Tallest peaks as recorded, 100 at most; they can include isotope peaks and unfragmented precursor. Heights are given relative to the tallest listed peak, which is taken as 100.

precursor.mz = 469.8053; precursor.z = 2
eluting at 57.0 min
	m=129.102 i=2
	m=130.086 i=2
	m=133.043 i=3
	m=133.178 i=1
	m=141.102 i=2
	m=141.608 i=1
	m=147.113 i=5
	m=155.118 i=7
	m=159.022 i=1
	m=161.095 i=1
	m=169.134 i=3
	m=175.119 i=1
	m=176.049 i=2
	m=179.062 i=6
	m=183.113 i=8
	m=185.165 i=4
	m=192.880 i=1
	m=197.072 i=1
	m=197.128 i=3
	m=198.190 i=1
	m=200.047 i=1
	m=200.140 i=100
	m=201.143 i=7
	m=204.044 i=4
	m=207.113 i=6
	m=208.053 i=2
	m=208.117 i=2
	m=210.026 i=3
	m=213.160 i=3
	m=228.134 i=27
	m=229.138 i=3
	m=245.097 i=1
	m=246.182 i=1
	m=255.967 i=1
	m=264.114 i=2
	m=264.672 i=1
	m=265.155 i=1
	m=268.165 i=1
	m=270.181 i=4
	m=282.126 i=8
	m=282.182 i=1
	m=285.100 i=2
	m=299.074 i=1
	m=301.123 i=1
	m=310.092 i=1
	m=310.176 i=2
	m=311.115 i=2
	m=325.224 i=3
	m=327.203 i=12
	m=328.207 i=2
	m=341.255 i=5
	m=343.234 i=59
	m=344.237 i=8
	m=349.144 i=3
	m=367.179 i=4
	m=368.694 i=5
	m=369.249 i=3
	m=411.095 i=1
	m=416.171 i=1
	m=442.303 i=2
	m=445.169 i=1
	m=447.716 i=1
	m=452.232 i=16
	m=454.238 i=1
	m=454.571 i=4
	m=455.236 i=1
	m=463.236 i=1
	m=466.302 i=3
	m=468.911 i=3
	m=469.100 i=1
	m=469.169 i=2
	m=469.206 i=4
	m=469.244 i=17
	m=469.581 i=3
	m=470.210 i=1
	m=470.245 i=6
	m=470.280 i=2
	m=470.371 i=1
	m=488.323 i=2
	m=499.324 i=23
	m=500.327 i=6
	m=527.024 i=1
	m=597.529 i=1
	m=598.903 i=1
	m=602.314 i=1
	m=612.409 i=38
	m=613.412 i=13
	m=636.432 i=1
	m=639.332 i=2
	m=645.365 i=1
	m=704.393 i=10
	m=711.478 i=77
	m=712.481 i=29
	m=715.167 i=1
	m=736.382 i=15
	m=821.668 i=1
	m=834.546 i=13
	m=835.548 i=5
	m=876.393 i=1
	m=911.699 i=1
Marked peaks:
147.113 y1
246.182 y2
343.234 y3
442.303 y4
499.324 y5
612.409 y6
711.478 y7
228.134 b2
327.203 b3
129.102 y1-H2O
130.086 y1-NH3
325.224 y3-H2O
310.176 b3-NH3
200.140 a2
169.134 internal-VP-CO
185.165 internal-IV-CO
197.128 internal-VP
213.160 internal-IV
270.181 internal-VLG
369.249 internal-VLGV
201.143 a2 M+1
229.138 b2 M+1
328.207 b3 M+1
344.237 y3 M+1
500.327 y5 M+1
613.412 y6 M+1
712.481 y7 M+1
Top candidate: NIVLGVPVK (confidence 0.99)
Calculated monoisotopic mass: 937.5961 Da; Mass error: -0.0 ppm; Backbone bonds with an ion: 7 of 8; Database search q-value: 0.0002; Order not fixed by the main ion series: N1-I2

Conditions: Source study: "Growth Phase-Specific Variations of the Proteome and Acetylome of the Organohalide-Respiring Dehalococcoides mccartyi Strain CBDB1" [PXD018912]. The sample under study is from Dehalococcoides mccartyi CBDB1. Digestion enzyme: trypsin.